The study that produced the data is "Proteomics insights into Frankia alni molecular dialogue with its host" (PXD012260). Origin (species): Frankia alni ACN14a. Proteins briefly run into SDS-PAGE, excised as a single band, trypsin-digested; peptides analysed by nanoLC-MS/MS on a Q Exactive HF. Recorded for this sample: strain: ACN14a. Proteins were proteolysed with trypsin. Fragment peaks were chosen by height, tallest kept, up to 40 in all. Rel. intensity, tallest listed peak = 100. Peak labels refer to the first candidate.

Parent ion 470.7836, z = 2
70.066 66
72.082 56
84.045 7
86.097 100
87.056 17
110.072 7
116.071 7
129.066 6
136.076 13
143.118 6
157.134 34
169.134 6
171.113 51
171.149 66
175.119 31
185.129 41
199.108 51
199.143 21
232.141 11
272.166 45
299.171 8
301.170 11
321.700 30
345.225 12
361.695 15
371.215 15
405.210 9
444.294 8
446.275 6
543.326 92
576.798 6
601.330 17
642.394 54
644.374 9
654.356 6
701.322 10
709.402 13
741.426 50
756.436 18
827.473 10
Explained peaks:
  86.097 immonium L/I
  70.066 immonium P
  72.082 immonium V
  642.394 y6
  171.113 LG internal
  199.108 PT internal
  185.129 b2
  157.134 a2
  175.119 y1
  321.700 y6++
  756.436 y7
  87.056 immonium N
  345.225 y3
  232.141 y2
  827.473 y8
  299.171 b3
  444.294 y4
  143.118 LG-CO internal
Ranking: {"IANPTVLGR": 0.99}
PTMs: none
Monoisotopic mass: 939.5502 Da
Error: +2.6 ppm
Bond coverage: 7 of 8
Order not fixed by the main ion series: P4-T5